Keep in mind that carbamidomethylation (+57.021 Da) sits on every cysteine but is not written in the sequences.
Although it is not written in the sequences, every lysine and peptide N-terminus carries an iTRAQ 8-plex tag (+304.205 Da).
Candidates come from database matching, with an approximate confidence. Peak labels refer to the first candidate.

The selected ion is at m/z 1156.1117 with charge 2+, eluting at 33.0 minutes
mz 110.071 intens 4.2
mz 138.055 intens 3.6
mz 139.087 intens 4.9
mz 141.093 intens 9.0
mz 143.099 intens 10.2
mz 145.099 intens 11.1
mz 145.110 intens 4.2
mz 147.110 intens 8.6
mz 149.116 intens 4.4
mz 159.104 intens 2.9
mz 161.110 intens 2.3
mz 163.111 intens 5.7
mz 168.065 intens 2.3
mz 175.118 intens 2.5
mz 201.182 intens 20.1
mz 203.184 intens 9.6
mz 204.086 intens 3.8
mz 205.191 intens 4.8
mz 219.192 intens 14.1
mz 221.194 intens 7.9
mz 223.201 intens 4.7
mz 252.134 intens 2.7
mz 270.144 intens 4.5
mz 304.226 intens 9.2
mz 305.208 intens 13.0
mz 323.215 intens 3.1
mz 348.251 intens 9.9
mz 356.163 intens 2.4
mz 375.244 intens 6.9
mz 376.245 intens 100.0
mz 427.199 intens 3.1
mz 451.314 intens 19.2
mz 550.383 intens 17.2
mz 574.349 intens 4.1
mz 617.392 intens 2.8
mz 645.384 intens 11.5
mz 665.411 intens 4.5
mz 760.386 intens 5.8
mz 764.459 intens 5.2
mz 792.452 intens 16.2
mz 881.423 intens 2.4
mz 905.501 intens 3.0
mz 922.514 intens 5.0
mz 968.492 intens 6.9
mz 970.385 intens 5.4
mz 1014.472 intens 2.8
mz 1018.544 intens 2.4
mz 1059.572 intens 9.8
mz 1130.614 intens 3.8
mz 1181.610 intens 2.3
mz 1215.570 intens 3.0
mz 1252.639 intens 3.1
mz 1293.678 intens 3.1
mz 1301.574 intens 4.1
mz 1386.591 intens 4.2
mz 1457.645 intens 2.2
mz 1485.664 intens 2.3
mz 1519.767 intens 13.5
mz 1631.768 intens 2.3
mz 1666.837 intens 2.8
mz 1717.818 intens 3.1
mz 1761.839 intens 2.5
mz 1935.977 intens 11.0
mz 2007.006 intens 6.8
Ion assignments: 376.245 (b1), 451.314 (y1), 550.383 (y2), 792.452 (b5), 1519.767 (y10), 645.384 (b4), 1935.977 (y14), 348.251 (a1), 1059.572 (y6), 968.492 (y14(2+)), 760.386 (y10(2+)), 764.459 (a5), 922.514 (y5), 665.411 (y3), 270.144 (PTA internal), 110.071 (H immonium), 574.349 (b3), 1130.614 (y7), 1293.678 (y8), 1252.639 (b9), 905.501 (y5-17), 617.392 (a4), 1666.837 (y11), 252.134 (PTA-18 internal), 1761.839 (b13), 881.423 (b13(2+)), 1018.544 (b7), 1181.610 (b8)
Peptide call: APTAFPEYAHQEDVK
Chance of being right: 99%
Formula: C91[13C]14H159N25[15N]2O31
Calculated monoisotopic mass: 2310.2106 Da
Mass error: -0.7 ppm
Neutral mass: 2310.209 Da
Peptide ends: one end was not made by the enzyme
Residues the ladder does not order: P2-T3, P6-E7, Q11-E12

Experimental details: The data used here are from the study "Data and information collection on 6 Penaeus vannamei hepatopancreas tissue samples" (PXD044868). The sample analysed here came from Penaeus vannamei. Recorded for this sample: material: hepatopancreas; treatment: white spot syndrome virus infection; time: 12 h post infection. Protease used: trypsin. MS/MS acquired on Q Exactive HF.